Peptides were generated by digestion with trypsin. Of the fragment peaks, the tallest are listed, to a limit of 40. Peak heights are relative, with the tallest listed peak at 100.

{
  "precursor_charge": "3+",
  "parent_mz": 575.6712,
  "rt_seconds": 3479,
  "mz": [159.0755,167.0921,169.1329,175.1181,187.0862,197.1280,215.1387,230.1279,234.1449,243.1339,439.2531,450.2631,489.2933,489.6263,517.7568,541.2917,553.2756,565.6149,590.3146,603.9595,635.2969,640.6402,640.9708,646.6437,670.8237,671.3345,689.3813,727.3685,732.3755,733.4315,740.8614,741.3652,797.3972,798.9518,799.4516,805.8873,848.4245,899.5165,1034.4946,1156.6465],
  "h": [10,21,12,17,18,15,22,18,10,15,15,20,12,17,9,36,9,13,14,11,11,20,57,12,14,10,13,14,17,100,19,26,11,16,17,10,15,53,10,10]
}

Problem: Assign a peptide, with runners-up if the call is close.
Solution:
  KMPVLEKPLVDQLSK (prob. 99%)

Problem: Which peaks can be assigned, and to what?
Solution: y2 at 234.1449 | PVLE internal at 439.2531 | y8++ at 450.2631 | y13+++ at 489.2933 | y13+++ isotope at 489.6263 | y5 at 590.3146 | y6 at 689.3813 | y13++ at 733.4315 | y14++ at 798.9518 | y14++ isotope at 799.4516 | y8 at 899.5165 | y10 at 1156.6465